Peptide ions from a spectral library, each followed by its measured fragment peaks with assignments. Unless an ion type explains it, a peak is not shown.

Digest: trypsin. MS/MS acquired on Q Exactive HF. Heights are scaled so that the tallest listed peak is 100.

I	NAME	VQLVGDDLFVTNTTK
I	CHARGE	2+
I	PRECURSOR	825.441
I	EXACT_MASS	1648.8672
"mz","height","ion"
"120.081","6","imm F"
"228.134","100","b2"
"242.150","5","int. QL"
"341.218","46","b3"
"463.252","7","y4"
"564.300","23","y5"
"663.369","12","y6"
"810.430","11","y7"
"1038.546","6","y9"
"1210.595","29","y11"
"1309.665","14","y12"
"1422.749","9","y13"
END
Confidence: secure

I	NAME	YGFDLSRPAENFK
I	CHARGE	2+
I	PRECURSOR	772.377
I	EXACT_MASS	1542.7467
"mz","height","ion"
"120.081","100","imm F"
"129.101","47","y1-H2O"
"136.076","67","imm Y"
"221.092","31","b2"
"294.180","26","y2"
"531.294","15","y9^2"
"690.849","18","y12^2"
"705.357","19","y6"
"839.406","22","b7"
"948.489","22","y8"
"1061.576","16","y9"
"1136.535","20","b10"
"1176.599","18","y10"
"1250.581","28","b11"
END
Confidence: secure

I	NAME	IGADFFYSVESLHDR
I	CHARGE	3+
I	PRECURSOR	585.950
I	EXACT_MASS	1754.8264
"mz","height","ion"
"110.072","51","imm H"
"120.081","100","imm F"
"136.076","38","imm Y"
"175.120","25","y1"
"242.150","23","b3"
"627.320","39","y5"
"756.365","42","y6"
"855.431","25","y7"
"942.464","77","y8"
"1105.527","53","y9"
"1252.601","26","y10"
END
Confidence: secure

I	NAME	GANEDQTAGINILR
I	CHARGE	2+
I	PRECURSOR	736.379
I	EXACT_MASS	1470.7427
"mz","height","ion"
"175.119","35","y1"
"288.203","23","y2"
"401.287","14","y3"
"515.331","47","y4"
"685.436","100","y6"
"756.473","99","y7"
"857.519","94","y8"
"968.554","23","y9-NH3"
"985.580","50","y9"
"1100.605","56","y10"
"1229.646","16","y11"
END
Confidence: secure